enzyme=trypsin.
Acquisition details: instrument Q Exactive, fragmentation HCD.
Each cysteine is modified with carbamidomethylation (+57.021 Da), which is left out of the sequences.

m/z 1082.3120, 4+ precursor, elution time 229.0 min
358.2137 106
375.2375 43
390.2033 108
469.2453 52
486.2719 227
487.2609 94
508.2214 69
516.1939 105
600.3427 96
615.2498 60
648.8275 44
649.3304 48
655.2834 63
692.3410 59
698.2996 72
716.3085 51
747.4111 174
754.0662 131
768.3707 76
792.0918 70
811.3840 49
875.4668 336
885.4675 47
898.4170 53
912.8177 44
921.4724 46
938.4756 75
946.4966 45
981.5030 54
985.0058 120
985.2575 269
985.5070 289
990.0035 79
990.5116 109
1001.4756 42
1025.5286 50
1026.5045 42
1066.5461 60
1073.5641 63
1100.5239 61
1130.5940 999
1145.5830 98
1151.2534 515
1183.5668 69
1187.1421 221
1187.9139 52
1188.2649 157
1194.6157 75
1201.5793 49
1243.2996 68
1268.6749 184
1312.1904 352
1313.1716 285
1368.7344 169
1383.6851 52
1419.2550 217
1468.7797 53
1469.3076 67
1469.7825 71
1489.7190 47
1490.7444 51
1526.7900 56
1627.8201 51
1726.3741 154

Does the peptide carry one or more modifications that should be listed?
None to report.

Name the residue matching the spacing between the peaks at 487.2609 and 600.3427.
A gap of 113.0818 fits leucine or isoleucine (L/I), residue mass 113.0841.

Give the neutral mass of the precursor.
From (m/z − 1.00728) × 4 we get 4325.219 Da.

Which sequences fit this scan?
FLEPIFQPTSDDVTISYLPLAHMFERLVQGILFSCGGK
Reliability: 90%

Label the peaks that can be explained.
358.2137 → int PIF
390.2033 → b3
469.2453 → b4-H2O
486.2719 → int PIFQ
487.2609 → b4
508.2214 → y5
516.1939 → int PTSDD
600.3427 → b5
655.2834 → y6
747.4111 → b6
754.0662 → y20(3+)
768.3707 → y7
875.4668 → b7
912.8177 → y24(3+)
921.4724 → y16(2+)
938.4756 → y9
946.4966 → y25(3+)
981.5030 → y17-NH3(2+)
985.0058 → y35(4+)
985.2575 → y35(4+) M+1
985.5070 → y35(4+) M+2
990.0035 → y17(2+)
990.5116 → y17(2+) M+1
1025.5286 → y18(2+)
1066.5461 → y10
1073.5641 → b9
1130.5940 → y20(2+)
1151.2534 → y31(3+)
1187.1421 → y21(2+)
1268.6749 → y22(2+)
1312.1904 → y23(2+)
1368.7344 → y24(2+)
1419.2550 → y25(2+)
1468.7797 → y26(2+)
1489.7190 → b13
1726.3741 → y31(2+)